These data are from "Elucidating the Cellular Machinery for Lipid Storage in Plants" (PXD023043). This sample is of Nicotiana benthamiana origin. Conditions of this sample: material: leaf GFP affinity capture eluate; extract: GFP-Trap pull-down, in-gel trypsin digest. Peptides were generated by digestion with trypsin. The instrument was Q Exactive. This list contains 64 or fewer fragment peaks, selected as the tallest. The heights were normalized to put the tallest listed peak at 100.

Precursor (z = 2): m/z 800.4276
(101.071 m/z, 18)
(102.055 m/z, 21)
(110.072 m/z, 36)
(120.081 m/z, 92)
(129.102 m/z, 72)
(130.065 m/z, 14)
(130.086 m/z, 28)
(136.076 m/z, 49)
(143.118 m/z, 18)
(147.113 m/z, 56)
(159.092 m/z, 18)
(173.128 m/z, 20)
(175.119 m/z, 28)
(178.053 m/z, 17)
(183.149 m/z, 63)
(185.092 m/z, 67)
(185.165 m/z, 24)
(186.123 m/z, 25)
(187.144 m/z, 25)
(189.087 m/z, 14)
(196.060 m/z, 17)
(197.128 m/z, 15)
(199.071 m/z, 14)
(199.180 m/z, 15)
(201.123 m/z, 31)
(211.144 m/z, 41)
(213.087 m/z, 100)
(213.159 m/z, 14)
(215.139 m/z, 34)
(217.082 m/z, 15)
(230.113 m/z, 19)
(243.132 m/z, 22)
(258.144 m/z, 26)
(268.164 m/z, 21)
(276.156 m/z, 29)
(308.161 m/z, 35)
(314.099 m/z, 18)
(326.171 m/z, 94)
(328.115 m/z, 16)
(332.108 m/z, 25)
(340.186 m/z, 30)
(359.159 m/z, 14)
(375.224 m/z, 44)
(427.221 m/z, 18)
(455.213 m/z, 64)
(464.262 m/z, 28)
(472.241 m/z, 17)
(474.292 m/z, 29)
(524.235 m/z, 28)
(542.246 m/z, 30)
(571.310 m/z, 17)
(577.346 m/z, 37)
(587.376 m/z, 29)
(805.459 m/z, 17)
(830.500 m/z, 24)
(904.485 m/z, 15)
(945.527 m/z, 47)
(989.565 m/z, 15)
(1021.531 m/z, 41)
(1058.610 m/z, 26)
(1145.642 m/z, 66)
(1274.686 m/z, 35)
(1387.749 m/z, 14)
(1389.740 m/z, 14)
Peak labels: {"y1": 147.113, "y2": 276.156, "y3": 375.224, "y4": 474.292, "y5": 587.376, "y8": 830.500, "y9": 945.527, "y10": 1058.610, "y11": 1145.642, "y12": 1274.686, "b2": 213.087, "b3": 326.171, "b4": 455.213, "b5": 542.246, "y1-H2O": 129.102, "y1-NH3": 130.086, "y2-H2O": 258.144, "y9-H2O++": 464.262, "b3-H2O": 308.161, "b5-H2O": 524.235, "a2": 185.092, "a4": 427.221, "internal SI-CO": 173.128, "internal PL-CO": 183.149, "internal VL-CO": 185.165, "internal ES-CO": 189.087, "internal ES-H2O": 199.071, "internal SI": 201.123, "internal PL": 211.144, "internal VL": 213.159, "internal LE-CO": 215.139, "internal ES": 217.082, "internal LE": 243.132, "internal PLE": 340.186, "internal DSGV": 359.159, "imm. E": 102.055}
Proposed sequence: DPLESIDSGVLVVEK, 0.99
Modified residues: none | Monoisotopic mass: 1598.8403 Da | Explained intensity: 66% | Bonds covered: 11 of 14 | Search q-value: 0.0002 | Order taken from the database: D1-P2, S8-V10